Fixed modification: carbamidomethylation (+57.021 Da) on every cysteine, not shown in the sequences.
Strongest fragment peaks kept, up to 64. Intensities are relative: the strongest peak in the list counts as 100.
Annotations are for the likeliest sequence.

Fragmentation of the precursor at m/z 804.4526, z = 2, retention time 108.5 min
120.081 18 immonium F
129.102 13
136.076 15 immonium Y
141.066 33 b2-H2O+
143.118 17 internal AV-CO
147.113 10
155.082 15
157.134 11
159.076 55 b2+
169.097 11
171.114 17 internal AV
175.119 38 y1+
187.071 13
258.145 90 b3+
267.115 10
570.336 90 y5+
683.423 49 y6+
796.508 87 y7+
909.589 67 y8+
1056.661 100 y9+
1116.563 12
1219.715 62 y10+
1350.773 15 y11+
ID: TGVMYFILIPQAVR - firm
PTMs: none
Chemical formula: C76H122N18O18S
Calculated monoisotopic mass: 1606.8905 Da
Bonds covered: 9 of 13
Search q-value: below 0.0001
Order taken from the database: T1-G2, P10-V13

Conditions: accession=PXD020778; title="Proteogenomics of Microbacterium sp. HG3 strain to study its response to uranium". The sample material stems from Microbacterium sp. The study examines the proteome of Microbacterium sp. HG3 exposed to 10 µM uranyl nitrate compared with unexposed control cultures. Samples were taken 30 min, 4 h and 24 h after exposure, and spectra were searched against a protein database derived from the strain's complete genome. Sample conditions: strain: HG3. The digest was prepared with trypsin. Data acquired on Q Exactive HF.